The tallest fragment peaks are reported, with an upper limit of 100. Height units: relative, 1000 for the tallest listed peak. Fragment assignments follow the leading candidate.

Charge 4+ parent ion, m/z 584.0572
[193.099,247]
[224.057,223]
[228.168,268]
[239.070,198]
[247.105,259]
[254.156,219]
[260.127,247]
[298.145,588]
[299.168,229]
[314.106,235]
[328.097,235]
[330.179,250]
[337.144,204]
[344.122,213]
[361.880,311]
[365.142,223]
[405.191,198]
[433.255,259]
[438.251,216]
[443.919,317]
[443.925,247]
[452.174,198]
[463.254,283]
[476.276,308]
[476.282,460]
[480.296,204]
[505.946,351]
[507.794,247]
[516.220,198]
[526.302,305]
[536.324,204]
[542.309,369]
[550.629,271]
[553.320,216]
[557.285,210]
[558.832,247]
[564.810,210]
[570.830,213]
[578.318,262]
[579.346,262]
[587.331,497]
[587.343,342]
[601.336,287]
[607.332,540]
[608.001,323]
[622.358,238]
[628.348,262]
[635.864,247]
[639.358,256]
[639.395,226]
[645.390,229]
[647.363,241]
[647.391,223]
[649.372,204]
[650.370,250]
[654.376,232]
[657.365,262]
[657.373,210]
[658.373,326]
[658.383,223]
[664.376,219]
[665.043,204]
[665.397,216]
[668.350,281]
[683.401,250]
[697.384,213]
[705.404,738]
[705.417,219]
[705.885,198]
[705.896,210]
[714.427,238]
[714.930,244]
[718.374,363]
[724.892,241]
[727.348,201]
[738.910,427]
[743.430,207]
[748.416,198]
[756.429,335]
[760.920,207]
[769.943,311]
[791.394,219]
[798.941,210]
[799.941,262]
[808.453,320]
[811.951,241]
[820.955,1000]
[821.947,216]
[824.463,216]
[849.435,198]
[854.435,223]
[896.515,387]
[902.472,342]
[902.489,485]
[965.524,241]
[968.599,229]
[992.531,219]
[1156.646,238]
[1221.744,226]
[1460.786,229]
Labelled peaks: b3 (344.122), y11³⁺ (443.925), y12³⁺ (476.282), y10²⁺ (587.343), y15³⁺ (607.332), y5 (649.372), y11²⁺ (665.397), y12-NH3²⁺ (705.404), y10-NH3 (1156.646)
Sequence: DNNGLYTEPRPIGTRYLTRP [very low]

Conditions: The protease here was Asp-N. Measured on timsTOF fleX MALDI-2.